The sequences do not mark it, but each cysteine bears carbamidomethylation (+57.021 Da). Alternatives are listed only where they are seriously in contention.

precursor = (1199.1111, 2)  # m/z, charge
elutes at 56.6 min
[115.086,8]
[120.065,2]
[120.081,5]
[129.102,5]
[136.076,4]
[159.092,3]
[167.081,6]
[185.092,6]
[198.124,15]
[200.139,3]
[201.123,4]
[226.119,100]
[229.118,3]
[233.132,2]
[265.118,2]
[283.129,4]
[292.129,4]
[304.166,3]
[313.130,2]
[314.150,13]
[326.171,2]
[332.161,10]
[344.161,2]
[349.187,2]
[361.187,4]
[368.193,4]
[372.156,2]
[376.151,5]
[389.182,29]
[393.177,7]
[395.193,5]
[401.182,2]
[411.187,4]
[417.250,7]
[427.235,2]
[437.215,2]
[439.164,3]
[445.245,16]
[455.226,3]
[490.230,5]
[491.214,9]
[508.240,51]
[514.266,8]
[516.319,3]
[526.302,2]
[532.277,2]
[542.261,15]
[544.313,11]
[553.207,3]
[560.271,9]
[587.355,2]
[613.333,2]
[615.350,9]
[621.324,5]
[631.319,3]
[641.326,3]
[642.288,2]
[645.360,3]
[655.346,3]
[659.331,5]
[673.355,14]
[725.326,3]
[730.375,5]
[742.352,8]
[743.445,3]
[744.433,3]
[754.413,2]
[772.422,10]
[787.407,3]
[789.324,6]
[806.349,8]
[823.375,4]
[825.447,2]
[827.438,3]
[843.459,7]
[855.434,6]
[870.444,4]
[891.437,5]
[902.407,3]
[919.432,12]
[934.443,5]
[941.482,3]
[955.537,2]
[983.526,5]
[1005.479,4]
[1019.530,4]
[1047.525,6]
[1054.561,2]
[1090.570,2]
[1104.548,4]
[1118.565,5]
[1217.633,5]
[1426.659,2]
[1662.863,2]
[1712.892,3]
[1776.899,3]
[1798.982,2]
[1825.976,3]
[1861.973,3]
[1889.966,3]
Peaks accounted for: 120.065 y1, 120.081 imm F, 136.076 imm Y, 201.123 a2, 229.118 b2, 265.118 y2-H2O, 283.129 y2, 292.129 internal-SGF, 314.150 internal-PSF-H2O, 326.171 b3, 332.161 internal-PSF, 389.182 internal-PQY, 393.177 y3-H2O, 395.193 b4-H2O, 411.187 y3, 445.245 internal-LPSF, 490.230 y4-H2O, 491.214 y4-NH3, 508.240 y4, 532.277 a5, 542.261 b5-H2O, 544.313 internal-PSFLV, 560.271 b5, 615.350 internal-PSFLVA, 621.324 y5, 645.360 a6, 655.346 b6-H2O, 673.355 b6, 744.433 a7, 754.413 b7-H2O, 772.422 b7, 825.447 b8-H2O, 843.459 b8, 1426.659 y13, 1776.899 b17, 1889.966 b18
Shortlist:
#1 DLPSFLVAKP[+15.9949]GVNSGFMIPQYT (prob. 55%)
#2 DLPSFLVAKPGVNSGFM[+15.9949]IPQYT (prob. 40%)
The peaks do not settle the modification site.
Neutral mass: 2396.208 Da

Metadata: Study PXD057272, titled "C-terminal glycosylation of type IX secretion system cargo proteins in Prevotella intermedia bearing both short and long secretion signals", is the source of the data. Species sampled: Prevotella intermedia ATCC 25611 = DSM 20706. The study characterises C-terminal glycosylation and signal cleavage of type IX secretion system cargo proteins in Prevotella intermedia, which carry short or long C-terminal signal domains. Membrane and outer membrane vesicle fractions were partially deglycosylated, separated by SDS-PAGE into gel segments and analysed by LC-MS/MS; culture fluid proteins below 10 kDa were analysed to locate cleavage sites. Sample conditions: strain: ATCC 25611; medium: brain-heart infusion and tryptic soy broth with hemin, vitamin K and cysteine; time: 24 h growth. Protein digestion was performed with trypsin. Tandem mass spectra were obtained on Orbitrap Fusion Lumos.